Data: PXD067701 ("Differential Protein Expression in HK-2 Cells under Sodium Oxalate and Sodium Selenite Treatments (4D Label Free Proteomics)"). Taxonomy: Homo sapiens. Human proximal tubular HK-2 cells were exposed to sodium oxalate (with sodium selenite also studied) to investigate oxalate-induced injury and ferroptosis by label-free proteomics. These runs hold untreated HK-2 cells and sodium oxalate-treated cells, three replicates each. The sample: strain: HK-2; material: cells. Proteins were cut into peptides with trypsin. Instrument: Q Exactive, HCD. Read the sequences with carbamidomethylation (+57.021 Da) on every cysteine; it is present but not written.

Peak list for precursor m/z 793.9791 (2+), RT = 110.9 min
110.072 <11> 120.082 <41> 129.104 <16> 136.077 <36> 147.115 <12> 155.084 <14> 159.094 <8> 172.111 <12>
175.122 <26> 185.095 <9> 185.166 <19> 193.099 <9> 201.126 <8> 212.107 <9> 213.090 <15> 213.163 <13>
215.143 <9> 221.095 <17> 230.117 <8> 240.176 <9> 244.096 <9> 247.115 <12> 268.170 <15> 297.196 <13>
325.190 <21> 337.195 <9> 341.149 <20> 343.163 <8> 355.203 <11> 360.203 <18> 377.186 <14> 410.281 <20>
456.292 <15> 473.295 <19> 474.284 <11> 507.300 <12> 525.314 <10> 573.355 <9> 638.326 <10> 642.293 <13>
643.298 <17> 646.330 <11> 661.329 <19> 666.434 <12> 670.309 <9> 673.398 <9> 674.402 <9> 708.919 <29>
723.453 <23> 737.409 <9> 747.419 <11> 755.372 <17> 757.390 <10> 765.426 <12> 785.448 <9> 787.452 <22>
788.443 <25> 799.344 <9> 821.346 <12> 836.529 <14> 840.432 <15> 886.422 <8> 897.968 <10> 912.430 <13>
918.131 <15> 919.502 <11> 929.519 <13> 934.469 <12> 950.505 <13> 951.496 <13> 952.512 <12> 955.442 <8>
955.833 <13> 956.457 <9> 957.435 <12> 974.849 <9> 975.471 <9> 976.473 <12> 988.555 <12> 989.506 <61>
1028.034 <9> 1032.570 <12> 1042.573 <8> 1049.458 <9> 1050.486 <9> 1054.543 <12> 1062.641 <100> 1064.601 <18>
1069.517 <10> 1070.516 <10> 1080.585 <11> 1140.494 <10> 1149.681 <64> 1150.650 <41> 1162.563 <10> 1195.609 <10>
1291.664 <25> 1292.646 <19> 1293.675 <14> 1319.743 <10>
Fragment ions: y1 175.122, y4 456.292, y6 666.434, y7 723.453, y8 836.529, y10 1062.641, y11 1149.681, y13 1319.743, y14++ 708.919, b3 268.170, b4 325.190, b6 525.314, y9-H2O++ 474.284, b6-H2O 507.300, a3 240.176, a4 297.196, precursor-NH3++ 785.448, internal GPG 212.107, internal PGLS 355.203
Matches: {"LGPGLSPELGPLPALR": "99%"}
Chemical formula: C73H123N19O20; Theoretical neutral mass: 1585.9192 Da; Matched intensity: 27%; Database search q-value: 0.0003; Protein: Leucine-rich repeat-containing protein 47 (LRRC47, Q8N1G4); Neutral mass: 1585.944 Da; Cleavage: one end was not made by the enzyme